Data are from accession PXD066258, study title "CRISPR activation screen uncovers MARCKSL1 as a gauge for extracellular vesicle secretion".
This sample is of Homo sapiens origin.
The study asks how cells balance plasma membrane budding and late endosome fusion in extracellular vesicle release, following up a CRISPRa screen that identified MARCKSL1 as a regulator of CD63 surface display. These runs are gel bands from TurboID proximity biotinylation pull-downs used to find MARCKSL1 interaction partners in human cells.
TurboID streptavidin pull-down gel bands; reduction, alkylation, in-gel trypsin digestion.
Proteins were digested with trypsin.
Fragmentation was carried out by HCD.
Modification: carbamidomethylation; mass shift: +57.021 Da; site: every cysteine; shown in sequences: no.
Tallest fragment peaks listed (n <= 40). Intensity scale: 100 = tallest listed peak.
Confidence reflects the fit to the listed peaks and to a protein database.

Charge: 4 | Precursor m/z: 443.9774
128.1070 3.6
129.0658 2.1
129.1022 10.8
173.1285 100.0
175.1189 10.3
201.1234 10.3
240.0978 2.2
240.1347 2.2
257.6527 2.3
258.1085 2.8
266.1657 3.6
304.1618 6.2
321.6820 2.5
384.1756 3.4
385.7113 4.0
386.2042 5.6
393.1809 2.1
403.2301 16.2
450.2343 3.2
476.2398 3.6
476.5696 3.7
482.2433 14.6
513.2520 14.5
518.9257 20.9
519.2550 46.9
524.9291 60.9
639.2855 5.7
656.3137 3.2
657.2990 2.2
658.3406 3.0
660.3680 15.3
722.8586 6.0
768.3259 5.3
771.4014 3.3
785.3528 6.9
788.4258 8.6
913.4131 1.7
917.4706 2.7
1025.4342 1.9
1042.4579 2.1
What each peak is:
* 173.1285 = a2
* 524.9291 = y12+++
* 403.2301 = y3
* 660.3680 = y5
* 482.2433 = y11+++
* 175.1189 = y1
* 201.1234 = b2
* 788.4258 = y6
* 304.1618 = y2
* 722.8586 = y11++
* 386.2042 = y3-NH3
* 385.7113 = y6-H2O++
* 266.1657 = y4++
* 771.4014 = y6-NH3
* 450.2343 = y7-H2O++
* 658.3406 = y10++
* 258.1085 = int. QE
* 917.4706 = y7
* 321.6820 = y5-H2O++
* 257.6527 = y4-NH3++
* 240.0978 = int. QE-H2O
Sequences that fit:
- SLQERNQEQEKVER: 99%
Modified residues: none
Precursor error: -0.4 ppm
Bond coverage: 10 of 13
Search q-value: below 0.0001
Measured neutral mass: 1771.880 Da